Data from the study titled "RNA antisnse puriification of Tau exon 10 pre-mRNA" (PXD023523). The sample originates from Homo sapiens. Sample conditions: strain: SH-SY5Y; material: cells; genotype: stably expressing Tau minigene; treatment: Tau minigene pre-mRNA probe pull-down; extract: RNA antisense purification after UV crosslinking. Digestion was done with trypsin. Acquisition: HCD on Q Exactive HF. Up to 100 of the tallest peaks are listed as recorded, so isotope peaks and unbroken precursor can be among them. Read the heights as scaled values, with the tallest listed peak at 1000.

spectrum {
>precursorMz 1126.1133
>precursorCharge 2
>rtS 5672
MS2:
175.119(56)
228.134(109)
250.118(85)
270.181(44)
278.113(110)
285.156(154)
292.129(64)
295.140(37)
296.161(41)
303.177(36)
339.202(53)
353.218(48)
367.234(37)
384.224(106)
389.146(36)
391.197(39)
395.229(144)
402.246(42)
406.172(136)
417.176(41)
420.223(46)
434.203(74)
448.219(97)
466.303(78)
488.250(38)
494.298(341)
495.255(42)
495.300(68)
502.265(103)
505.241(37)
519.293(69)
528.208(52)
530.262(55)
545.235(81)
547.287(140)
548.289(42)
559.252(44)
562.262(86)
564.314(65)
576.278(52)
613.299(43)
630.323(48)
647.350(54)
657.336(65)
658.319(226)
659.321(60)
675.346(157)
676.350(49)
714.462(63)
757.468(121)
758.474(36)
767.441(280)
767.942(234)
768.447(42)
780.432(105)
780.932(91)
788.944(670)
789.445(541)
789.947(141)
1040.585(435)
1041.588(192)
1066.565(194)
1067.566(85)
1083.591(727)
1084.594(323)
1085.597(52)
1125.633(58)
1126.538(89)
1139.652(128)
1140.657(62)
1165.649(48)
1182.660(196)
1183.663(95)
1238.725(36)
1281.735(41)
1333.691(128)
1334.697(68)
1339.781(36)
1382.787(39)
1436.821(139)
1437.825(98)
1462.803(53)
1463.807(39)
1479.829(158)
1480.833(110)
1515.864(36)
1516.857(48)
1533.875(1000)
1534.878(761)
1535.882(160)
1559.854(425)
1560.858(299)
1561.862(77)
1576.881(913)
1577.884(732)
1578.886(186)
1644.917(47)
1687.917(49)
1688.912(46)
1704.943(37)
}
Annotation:
- 175.12: y1+ +R
- 303.18: y2+ +Q
- 402.25: y3+ +V
- 757.47: y6+ +LAK[+43.0058]
- 1083.59: y10+
- 1182.66: y11+ +V
- 1281.74: y12+ +V
- 1382.79: y13+ +T
- 1479.83: y14+ +P
- 1576.88: y15+ +P
- 788.94: y15++
- 1704.94: y16+ +Q
- 270.18: b3+ +VGI
- 384.22: b4+ +N
- 547.29: b5+ +Y
- 675.35: b6+ +Q
- 1066.57: y10-NH3+
- 1462.80: y14-NH3+
- 1559.85: y15-NH3+
- 780.43: y15-NH3++
- 1687.92: y16-NH3+
- 530.26: b5-NH3+
- 657.34: b6-H2O+
- 658.32: b6-NH3+
- 519.29: a5+
- 647.35: a6+
- 228.13: int. IN
- 250.12: int. NY-CO
- 278.11: int. NY
- 285.16: int. GIN
- 292.13: int. YQ
- 296.16: int. PPT
- 353.22: int. VVPG
- 391.20: int. INY
- 395.23: int. PPTV
- 406.17: int. NYQ
- 448.22: int. GINY
- 494.30: int. PPTVV
- 495.30: int. PPTVV 13C
- 548.29: b5+ 13C
- 659.32: b6-NH3+ 13C
- 676.35: b6+ 13C
- 758.47: y6+ 13C
- 780.93: y15-NH3++ 13C
- 789.45: y15++ 13C
- 789.95: y15++ 13C2
- 1067.57: y10-NH3+ 13C
- 1084.59: y10+ 13C
- 1085.60: y10+ 13C2
- 1183.66: y11+ 13C
- 1463.81: y14-NH3+ 13C
- 1480.83: y14+ 13C
- 1560.86: y15-NH3+ 13C
- 1561.86: y15-NH3+ 13C2
- 1577.88: y15+ 13C
- 1578.89: y15+ 13C2
- 1688.91: y16-NH3+ 13C
Candidate sequences:
#1 VGINYQPPTVVPGGDLAK[+43.0058]VQR | 0.85
Mods: carbamylation on K18
Chemical formula: C100H163N29O30
Monoisotopic mass: 2250.2121 Da
Explained intensity: 64%
Bond coverage: 13 of 20
Neutral mass: 2250.212 Da
Order taken from the database: V1-I3, P12-D15, L16-K18